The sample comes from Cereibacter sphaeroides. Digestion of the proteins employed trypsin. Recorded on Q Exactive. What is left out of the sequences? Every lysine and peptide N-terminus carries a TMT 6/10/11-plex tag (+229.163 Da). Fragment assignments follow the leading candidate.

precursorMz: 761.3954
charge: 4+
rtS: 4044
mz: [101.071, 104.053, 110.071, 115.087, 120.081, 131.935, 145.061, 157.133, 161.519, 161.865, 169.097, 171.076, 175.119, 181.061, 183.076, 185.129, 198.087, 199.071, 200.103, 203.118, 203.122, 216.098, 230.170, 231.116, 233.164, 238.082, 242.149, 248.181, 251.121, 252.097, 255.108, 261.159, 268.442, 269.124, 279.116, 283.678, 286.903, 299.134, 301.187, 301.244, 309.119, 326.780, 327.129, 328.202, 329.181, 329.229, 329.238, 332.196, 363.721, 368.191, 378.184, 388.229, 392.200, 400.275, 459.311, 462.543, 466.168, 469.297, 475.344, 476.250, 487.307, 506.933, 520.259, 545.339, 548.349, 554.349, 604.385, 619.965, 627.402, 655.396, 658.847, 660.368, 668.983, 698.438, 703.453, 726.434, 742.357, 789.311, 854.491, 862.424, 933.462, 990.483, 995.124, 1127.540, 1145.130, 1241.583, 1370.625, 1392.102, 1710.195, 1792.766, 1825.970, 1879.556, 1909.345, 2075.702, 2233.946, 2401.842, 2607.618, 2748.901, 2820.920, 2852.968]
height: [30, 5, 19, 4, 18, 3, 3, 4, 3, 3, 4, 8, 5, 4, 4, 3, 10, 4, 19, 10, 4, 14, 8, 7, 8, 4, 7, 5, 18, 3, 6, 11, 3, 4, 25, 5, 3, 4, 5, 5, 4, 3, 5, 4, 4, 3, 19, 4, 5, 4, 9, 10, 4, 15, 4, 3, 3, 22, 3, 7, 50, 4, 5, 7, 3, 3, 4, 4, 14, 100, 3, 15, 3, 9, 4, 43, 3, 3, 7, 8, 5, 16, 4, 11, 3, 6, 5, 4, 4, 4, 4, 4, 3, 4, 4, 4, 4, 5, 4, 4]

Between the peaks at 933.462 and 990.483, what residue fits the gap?
Here the gap is 57.021, a match for glycine (G) with its residue mass of 57.021.

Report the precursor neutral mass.
Taking the proton mass 1.00728 off the m/z and then multiplying by 4 gives 3041.552 Da.

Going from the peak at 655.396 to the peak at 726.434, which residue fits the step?
gap=71.038; residue=alanine (A); residue mass=71.037

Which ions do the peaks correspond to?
{"y5": 545.34, "y6 +D": 660.37, "y8 +SD": 862.42, "y9 +A": 933.46, "y10 +G": 990.48, "y11 +H": 1127.54, "y12 +N": 1241.58, "y13 +E": 1370.63, "y14++ +I": 742.36, "b1 +V": 329.24, "b2 +A": 400.28, "b3 +S": 487.31, "b5 +PA": 655.40, "b6 +A": 726.43, "b7 +Q": 854.49, "b3-H2O": 469.30, "a1": 301.24, "a3": 459.31, "a5": 627.40, "a6": 698.44, "int SG": 145.06, "int AI-CO": 157.13, "int PA": 169.10, "int AI": 185.13, "int QS-H2O": 198.09, "int AQ": 200.10, "int MV-CO": 203.12, "int QS": 216.10, "int MV": 231.12, "int IF-CO": 233.16, "int GAI": 242.15, "int FM-CO": 251.12, "int IF": 261.16, "int FM": 279.12, "int SGAI": 329.18, "int AIF": 332.20, "int PAAQ": 368.19, "int FMV": 378.18, "int IFM": 392.20, "immonium Q": 101.07, "immonium M": 104.05, "immonium H": 110.07, "immonium F": 120.08, "intact tag": 230.17}

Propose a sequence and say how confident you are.
  VASPAAQSGAIFMVIENHGASDDRLVSA: 99%

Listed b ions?
b1, b2, b3, b5, b6 and b7.

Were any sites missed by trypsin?
After R24; 1 in total.